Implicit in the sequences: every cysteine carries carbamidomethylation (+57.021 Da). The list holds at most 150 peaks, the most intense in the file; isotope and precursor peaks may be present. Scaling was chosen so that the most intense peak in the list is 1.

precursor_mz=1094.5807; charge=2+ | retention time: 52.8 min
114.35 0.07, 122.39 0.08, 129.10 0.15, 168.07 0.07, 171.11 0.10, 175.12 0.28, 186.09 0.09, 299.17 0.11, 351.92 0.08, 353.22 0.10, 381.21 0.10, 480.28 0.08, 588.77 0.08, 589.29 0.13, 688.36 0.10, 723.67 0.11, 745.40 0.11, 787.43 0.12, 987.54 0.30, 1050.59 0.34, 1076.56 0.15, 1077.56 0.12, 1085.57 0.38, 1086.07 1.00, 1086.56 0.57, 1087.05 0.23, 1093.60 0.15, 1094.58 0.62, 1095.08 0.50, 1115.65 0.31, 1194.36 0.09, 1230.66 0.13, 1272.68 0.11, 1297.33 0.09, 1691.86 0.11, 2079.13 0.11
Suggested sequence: QGLVVSDKMDKTVVVAVEDR - firm
Mods: none
Formula: C93H162N26O32S
Mass error: -4.6 ppm
Backbone bonds with an ion: 11 of 19
Protein match: Small ribosomal subunit protein uS17 (rpsQ, Q9L0D1)
Location: 21-40
Measured neutral mass: 2187.147 Da
Peak labels:
- y1, 175.12
- y5, 589.29
- y6, 688.36
- y7, 787.43
- y9, 987.54
- y10, 1115.65
- y11, 1230.66
- y13++, 745.40
- y15, 1691.86
- b2, 186.09
- b3, 299.17
- b2-H2O, 168.07
- b4-NH3, 381.21
- b5-NH3, 480.28
- p-NH3++, 1086.07
- p++, 1094.58
- int. GL, 171.11
- p++ iso1, 1095.08

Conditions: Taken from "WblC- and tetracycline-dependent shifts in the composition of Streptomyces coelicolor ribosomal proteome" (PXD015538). The analysed material came from Streptomyces coelicolor A3(2). Experimental condition: strain: A3(2); material: 70S ribosome fraction; genotype: wild type; treatment: untreated. Protein cleavage by trypsin. Instrument = Q Exactive; fragmentation = HCD.